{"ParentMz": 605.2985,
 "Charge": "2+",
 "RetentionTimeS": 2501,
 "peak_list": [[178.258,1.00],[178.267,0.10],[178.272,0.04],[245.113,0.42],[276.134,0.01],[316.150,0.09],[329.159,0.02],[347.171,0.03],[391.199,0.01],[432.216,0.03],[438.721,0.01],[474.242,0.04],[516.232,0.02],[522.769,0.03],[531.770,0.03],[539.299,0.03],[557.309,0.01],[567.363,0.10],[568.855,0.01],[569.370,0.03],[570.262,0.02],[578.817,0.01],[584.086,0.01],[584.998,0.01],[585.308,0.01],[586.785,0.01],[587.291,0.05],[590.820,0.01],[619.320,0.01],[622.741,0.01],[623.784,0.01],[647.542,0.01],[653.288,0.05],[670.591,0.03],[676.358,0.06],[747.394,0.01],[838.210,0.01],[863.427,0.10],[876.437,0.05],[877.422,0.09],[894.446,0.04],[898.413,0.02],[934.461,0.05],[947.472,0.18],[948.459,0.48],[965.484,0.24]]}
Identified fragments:
245.113  y2 +PE
316.150  y3 +A
516.232  y5 +AE
653.288  y6 +H
863.427  y8 +PI
432.216  y8(2+)
934.461  y9 +A
276.134  b2 +QF
347.171  b3 +A
557.309  b5 +PI
894.446  b8 +HAE
965.484  b9 +A
531.770  b10(2+) +P
329.159  b3-H2O
539.299  b5-H2O
676.358  b6-H2O
747.394  b7-H2O
876.437  b8-H2O
877.422  b8-NH3
438.721  b8-H2O(2+)
947.472  b9-H2O
948.459  b9-NH3
474.242  b9-H2O(2+)
522.769  b10-H2O(2+)
619.320  internal PIHAEA
ID: QFAPIHAEAPE, probability 0.99
Modified residues: none | Bond coverage: 7 of 10 | Protein: ATP synthase F(1) complex subunit beta, mitochondrial (ATP5F1B, P06576) | Position in protein: 162-172 | Organism: Homo sapiens | Residues whose order the peaks leave open: Q1-F2, P4-I5, A7-E8

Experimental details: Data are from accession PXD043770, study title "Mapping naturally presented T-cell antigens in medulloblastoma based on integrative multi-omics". Taxon: Homo sapiens. Conditions of this sample: material: brain tumor tissue; clinical group: medulloblastoma; extract: HLA class I immunoprecipitation (W6/32). Protease digestion: not performed. Which instrument and fragmentation? Orbitrap Fusion Lumos and CID.